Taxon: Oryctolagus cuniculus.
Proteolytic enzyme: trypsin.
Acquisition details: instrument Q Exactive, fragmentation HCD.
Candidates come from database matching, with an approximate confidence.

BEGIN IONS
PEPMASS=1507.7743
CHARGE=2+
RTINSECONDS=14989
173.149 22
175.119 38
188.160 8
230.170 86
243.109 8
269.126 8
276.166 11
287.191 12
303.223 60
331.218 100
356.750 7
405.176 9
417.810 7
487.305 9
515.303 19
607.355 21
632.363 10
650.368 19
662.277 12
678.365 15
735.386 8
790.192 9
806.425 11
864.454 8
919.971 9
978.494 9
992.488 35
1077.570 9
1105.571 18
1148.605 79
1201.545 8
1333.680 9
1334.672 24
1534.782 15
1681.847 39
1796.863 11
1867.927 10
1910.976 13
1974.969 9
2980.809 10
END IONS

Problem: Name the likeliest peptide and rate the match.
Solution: (+229.16)-TPSYGAGELLDFSLADAVNQEFLATR, almost certain

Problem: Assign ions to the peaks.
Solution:
175.119 y1
276.166 y2
607.355 y5
864.454 y7
978.494 y8
1077.570 y9
1148.605 y10
1334.672 y12
1534.782 y14
1681.847 y15
1796.863 y16
331.218 b1
515.303 b3
678.365 b4
735.386 b5
806.425 b6
992.488 b8
1105.571 b9
1333.680 b11
303.223 a1
487.305 a3
650.368 a4
243.109 internal NQ
405.176 internal QEF
230.170 whole tag